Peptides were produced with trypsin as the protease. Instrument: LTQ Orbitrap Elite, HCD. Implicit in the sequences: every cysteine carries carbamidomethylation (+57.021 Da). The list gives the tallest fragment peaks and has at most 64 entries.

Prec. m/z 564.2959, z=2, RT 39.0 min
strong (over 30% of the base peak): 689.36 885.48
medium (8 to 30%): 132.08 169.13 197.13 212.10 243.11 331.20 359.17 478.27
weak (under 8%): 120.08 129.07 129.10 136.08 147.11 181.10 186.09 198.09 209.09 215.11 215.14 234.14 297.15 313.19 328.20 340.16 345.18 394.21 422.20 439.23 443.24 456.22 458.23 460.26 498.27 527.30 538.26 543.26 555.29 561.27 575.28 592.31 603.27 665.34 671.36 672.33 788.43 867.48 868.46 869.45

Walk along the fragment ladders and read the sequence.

Precursor at m/z 564.2959 and 2+, hence neutral mass 1126.577 Da.

The y series is read from the C-terminus and starts from water plus a proton (19.018):
y1 147.11: +128.09 = K
y2 234.14: +87.03 = S
y3 331.20: +97.06 = P
y4 478.27: +147.07 = F
y5 592.31: +114.04 = N
y6 689.36: +97.05 = P
y7 788.43: +99.07 = V
y8 885.48: +97.05 = P
Going from the last y ion to the whole peptide (MH+): 242.10 = a gap that fits N + Q (order open)

b series from the N-terminal end, starting value H+ (1.007):
b ion 243.11: +242.10 = a gap that fits N + Q (order open)
b ion 340.16: +97.05 = P
b ion 439.23: +99.07 = V

From these steps alone: [242.10 Da]PVPNFPSK.

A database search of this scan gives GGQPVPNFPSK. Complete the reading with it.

GGQ weighs 242.102, for the gap of 242.10.
The whole peptide comes to 1126.577 Da, against 1126.577 measured.

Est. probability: 0.99
Fragment assignments: {"Imm-F": 120.08, "y1-H2O": 129.10, "y1": 147.11, "internal-PV-CO": 169.13, "internal-GQ": 186.09, "internal-PV": 197.13, "internal-PN": 212.10, "a3": 215.11, "y2": 234.14, "b3": 243.11, "y3-H2O": 313.19, "y3": 331.20, "b4": 340.16, "y6++": 345.18, "internal-PNF": 359.17, "b5-NH3": 422.20, "b5": 439.23, "y8++": 443.24, "y4-H2O": 460.26, "y4": 478.27, "y9-H2O++": 498.27, "internal-PNFPS": 543.26, "prec-H2O++": 555.29, "y5-NH3": 575.28, "y5": 592.31, "y6-H2O": 671.36, "y6-NH3": 672.33, "y6": 689.36, "y7": 788.43, "y8": 885.48}